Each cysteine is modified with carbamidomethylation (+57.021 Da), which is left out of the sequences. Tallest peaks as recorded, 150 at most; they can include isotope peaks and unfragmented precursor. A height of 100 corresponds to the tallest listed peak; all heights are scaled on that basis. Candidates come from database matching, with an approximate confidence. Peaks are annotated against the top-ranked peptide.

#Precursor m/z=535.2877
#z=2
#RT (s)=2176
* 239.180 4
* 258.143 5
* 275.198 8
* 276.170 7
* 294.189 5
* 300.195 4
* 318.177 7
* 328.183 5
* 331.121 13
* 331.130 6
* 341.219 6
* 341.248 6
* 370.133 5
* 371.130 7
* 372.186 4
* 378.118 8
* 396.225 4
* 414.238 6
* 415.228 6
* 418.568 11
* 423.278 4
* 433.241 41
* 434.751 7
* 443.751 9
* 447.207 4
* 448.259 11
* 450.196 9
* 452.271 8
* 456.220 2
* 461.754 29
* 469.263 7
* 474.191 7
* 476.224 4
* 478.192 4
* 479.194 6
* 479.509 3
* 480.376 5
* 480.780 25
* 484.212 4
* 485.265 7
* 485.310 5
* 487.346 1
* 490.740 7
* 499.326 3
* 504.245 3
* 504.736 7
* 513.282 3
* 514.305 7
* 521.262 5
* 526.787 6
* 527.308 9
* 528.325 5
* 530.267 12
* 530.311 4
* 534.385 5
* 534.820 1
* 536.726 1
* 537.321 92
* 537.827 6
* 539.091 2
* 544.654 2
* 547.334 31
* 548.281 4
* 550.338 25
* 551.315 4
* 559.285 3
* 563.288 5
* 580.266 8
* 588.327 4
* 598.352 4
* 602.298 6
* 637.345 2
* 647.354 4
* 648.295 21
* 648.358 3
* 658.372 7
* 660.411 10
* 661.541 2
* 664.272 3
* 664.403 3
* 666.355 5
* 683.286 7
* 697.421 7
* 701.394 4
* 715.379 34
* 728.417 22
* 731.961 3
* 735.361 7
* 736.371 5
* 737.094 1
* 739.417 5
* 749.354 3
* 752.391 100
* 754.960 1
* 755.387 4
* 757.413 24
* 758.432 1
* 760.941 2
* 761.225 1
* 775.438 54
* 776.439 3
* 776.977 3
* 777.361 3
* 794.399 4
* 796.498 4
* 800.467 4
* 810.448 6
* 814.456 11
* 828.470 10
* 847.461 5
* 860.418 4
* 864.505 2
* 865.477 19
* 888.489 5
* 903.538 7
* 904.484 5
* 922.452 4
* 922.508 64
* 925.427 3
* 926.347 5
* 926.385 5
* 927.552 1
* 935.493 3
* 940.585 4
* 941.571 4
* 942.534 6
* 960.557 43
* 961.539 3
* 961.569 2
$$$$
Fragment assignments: 258.143 int. GIS, 318.177 b_3, 433.241 y_7^2, 461.754 y_8^2, 478.192 int. SDQF, 550.338 y_4, 647.354 y_5-H2O, 648.295 b_6, 735.361 y_6-NH3, 752.391 y_6, 777.361 b_7-H2O, 847.461 y_7-H2O, 865.477 y_7, 904.484 y_8-H2O, 922.508 y_8
Proposed sequence: FGISDQFKK
Assignment confidence: confident, 98%
Modifications: none
Elemental formula: C50H76N12O14
Monoisotopic mass: 1068.5604 Da
Cleavages seen: 5 of 8
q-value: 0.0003
Source protein: Peptidyl-tRNA hydrolase (pth, A0A1M5HD77)
Species: Flavobacterium johnsoniae
Precursor neutral mass: 1068.561 Da

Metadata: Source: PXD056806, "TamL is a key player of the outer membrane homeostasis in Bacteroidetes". Sample organism: Flavobacterium johnsoniae. Conditions of this sample: medium: CYE medium. Proteolysis was carried out with trypsin. The peptides were measured on timsTOF Pro.